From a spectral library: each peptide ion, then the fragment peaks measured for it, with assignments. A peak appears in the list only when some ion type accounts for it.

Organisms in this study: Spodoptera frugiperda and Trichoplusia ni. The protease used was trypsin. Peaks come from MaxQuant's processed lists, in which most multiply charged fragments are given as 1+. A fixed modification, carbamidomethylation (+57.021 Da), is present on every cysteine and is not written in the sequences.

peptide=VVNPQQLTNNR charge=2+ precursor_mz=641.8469
171.150	21	a2
175.119	2	y1
199.144	15	b2
226.119	7	int. PQ
313.189	4	b3
403.206	3	y3
477.244	2	y8-NH3^2
504.254	11	y4
617.337	11	y5
728.374	2	y6-NH3
745.391	22	y6
856.427	3	y7-NH3
873.454	3	y7
970.507	100	y8
1084.561	15	y9
Assignment confidence: 0.99

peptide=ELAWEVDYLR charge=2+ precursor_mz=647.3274
136.075	2	immonium Y
159.092	38	immonium W
175.119	12	y1
215.139	52	a2
225.123	5	b2-H2O
230.128	5	int. AW-CO
243.134	26	b2
258.123	15	int. AW
288.205	5	y2
314.172	4	b3
316.130	4	int. WE
451.267	27	y3
482.239	9	b4-H2O
566.295	20	y4
665.364	48	y5
776.402	5	y6-H2O
794.405	100	y6
980.487	80	y7
1051.521	86	y8
Assignment confidence: 0.99

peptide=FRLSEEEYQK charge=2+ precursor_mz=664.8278
129.103	11	y1-H2O
130.086	7	y1-NH3
136.076	17	immonium Y
147.113	12	y1
257.163	6	y2-H2O
258.145	12	y2-NH3
275.172	5	y2
287.151	5	b2-NH3
292.130	4	int. YQ
304.178	2	b2
438.235	6	y3
567.277	2	y4
633.336	5	b5
655.826	3	precursor-H2O^2
734.384	3	a6
762.377	16	b6
863.425	12	a7
891.423	61	b7
1026.492	21	a8
1037.455	12	b8-NH3
1054.485	34	b8
1154.542	15	a9
1182.545	17	b9
1328.648	100	precursor
Assignment confidence: 0.99